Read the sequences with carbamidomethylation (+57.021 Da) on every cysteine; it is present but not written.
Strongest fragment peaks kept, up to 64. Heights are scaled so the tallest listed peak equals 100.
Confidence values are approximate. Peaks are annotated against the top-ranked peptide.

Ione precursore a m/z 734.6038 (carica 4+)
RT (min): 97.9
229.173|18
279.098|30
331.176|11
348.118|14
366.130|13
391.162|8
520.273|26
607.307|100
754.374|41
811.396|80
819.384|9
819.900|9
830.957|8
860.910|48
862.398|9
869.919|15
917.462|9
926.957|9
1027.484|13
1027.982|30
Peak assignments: 607.307 (y6); 811.396 (y8); 860.910 (b16-H2O++); 754.374 (y7); 1027.982 (b19++ isotope); 520.273 (y5); 869.919 (b16++); 1027.484 (b19++); 917.462 (b17-H2O++); 819.384 (b15++); 391.162 (internal DAGF)
Best match: LDEDGNKSQLLHDTATLSDAGFSSTNAK (90%)
Modifications: none; Formula: C122H195N35O49; Calculated mass: 2934.3843 Da; Error: +0.6 ppm; Matched intensity: 76%; Bonds covered: 7 of 27; Source protein: RNA polymerase II transcription factor SIII p18 subunit (elb-1, G5ECR7); Precursor neutral mass: 2934.386 Da; Residues the ladder does not order: L1-A15, L17-D19, S24-K28

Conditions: Organism(s): Caenorhabditis elegans. Recorded for this sample: material: whole animals, neuronal proteins labelled by TurboID; genotype: pan-neuronal pkc-1(A160E) gain of function; pan-neuronal TurboID; time: young adult; extract: streptavidin-enriched proteins, total peptides. Proteolysis was carried out with trypsin. Run on Q Exactive HF, fragmented with HCD.